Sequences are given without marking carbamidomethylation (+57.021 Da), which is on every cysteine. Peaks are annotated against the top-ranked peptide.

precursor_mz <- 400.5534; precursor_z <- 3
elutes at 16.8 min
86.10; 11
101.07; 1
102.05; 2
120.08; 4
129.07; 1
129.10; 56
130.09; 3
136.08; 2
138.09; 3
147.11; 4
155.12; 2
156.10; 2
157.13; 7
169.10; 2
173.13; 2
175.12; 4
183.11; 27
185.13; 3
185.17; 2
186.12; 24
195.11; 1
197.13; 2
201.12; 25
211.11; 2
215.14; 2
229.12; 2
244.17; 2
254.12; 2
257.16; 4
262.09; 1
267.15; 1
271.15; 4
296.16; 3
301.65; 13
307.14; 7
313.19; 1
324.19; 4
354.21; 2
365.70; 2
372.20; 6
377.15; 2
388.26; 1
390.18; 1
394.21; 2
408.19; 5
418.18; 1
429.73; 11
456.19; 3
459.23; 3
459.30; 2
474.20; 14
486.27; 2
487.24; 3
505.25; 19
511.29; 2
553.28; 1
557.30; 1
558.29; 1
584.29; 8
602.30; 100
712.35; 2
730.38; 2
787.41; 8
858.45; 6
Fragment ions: y1 +K (147.11) | y2 +C (307.14) | y3 +T (408.19) | y4 +P (505.25) | y5 +P (602.30) | y5++ (301.65) | y6++ +K (365.70) | y7 +G (787.41) | y7++ (394.21) | y8 +A (858.45) | y8++ (429.73) | y9++ +L (486.27) | b2 +EV (229.12) | y1-H2O (129.10) | y1-NH3 (130.09) | y3-H2O (390.18) | y4-H2O (487.24) | y5-H2O (584.29) | b2-H2O (211.11) | b3-H2O (324.19) | a1 (102.05) | a2 (201.12) | int. AG-CO (101.07) | int. AG (129.07) | int. LA-CO (157.13) | int. LA (185.13) | int. GK (186.12) | int. PP (195.11) | int. AGK (257.16) | int. TC (262.09) | int. PPT (296.16) | int. AGKP (354.21) | int. PPTC (456.19) | imm. L/I (86.10)
Best hit: EVLAGKPPTCK (confidence 99%)
PTMs: only the fixed ones; Calculated mass: 1198.6380 Da; Intensity explained: 77%; Bonds covered: 9 of 10; Stretches of unproven order: E1-V2

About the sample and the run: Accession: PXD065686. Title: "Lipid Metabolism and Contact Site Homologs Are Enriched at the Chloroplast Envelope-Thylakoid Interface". The sample is from Lathyrus oleraceus. Sample details: material: chloroplast membrane fraction; extract: sucrose gradient membrane fraction, in-gel tryptic digest. The sample was digested using trypsin. Measured on Orbitrap Eclipse.